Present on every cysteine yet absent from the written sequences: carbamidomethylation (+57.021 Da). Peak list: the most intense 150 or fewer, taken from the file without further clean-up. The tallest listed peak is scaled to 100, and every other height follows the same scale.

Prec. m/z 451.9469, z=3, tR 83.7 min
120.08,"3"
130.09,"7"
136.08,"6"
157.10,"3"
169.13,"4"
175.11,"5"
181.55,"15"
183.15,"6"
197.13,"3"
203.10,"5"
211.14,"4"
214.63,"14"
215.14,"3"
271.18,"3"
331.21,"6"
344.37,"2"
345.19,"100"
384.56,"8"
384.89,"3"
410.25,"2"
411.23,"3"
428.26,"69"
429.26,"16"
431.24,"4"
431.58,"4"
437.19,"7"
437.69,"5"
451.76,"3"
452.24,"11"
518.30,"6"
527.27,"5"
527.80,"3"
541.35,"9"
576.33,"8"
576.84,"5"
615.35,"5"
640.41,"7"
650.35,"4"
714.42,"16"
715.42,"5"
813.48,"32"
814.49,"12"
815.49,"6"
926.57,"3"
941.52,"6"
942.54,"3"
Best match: KLFEPVVIPVGR [99%]
Mods: none; Formula: C65H108N16O15; Calculated mass: 1352.8180 Da; Precursor error: +0.6 ppm; Intensity explained: 52%; Bonds covered: 6 of 11; Precursor neutral mass: 1352.819 Da; Specificity: one end was not made by the enzyme
Annotation: y3 at 331.21 | y4 at 428.26 | y4²⁺ at 214.63 | y5 at 541.35 | y5²⁺ at 271.18 | y6 at 640.41 | b4 at 518.30 | b5 at 615.35 | b6 at 714.42 | b7 at 813.48 | b8 at 926.57 | y4-NH3 at 411.23 | int VG at 157.10 | int PV-CO at 169.13 | int IP-CO at 183.15 | int PV at 197.13 | int IP at 211.14 | Imm-F at 120.08 | y4²⁺ isotope at 215.14 | y4 isotope at 429.26 | b6 isotope at 715.42 | b7 isotope at 814.49 | b7 2nd isotope at 815.49

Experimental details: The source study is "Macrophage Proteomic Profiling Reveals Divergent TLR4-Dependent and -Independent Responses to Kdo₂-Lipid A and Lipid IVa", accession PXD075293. Sample: Mus musculus. Proteins were cut into peptides with trypsin. The instrument was LTQ Orbitrap Elite, and the fragmentation method was HCD.